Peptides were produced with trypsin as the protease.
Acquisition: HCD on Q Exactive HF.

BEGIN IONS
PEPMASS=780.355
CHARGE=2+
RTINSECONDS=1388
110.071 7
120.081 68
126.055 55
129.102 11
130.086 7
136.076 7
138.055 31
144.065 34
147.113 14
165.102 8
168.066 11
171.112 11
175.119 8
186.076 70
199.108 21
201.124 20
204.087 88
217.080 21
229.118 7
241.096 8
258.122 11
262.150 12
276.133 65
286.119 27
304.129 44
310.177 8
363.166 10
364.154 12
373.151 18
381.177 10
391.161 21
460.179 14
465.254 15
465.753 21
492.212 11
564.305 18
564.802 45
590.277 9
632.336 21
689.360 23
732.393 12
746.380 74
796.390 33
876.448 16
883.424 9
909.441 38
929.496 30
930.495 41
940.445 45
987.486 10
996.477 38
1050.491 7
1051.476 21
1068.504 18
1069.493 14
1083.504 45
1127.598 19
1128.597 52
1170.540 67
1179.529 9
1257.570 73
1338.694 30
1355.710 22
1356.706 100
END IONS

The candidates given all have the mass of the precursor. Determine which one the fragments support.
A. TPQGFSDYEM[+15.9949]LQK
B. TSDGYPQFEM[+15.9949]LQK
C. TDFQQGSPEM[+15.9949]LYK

Choice C (TDFQQGSPEM[+15.9949]LYK). Tally of matched b and y ions: 2 for A, 1 for B and 9 for C.

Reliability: high, 99%
Fragment matches: Imm-F at 120.081, y1-H2O at 129.102, y1-NH3 at 130.086, Imm-Y at 136.076, y1 at 147.113, b2 at 217.080, y2 at 310.177, b3 at 364.154, b4 at 492.212, y10-NH3++ at 590.277, y6-CH4SO at 732.393, y6 at 796.390, y8-CH4SO at 876.448, y7 at 883.424, y8 at 940.445, y9-H2O at 1050.491, y9-NH3 at 1051.476, y9 at 1068.504, y10-NH3 at 1179.529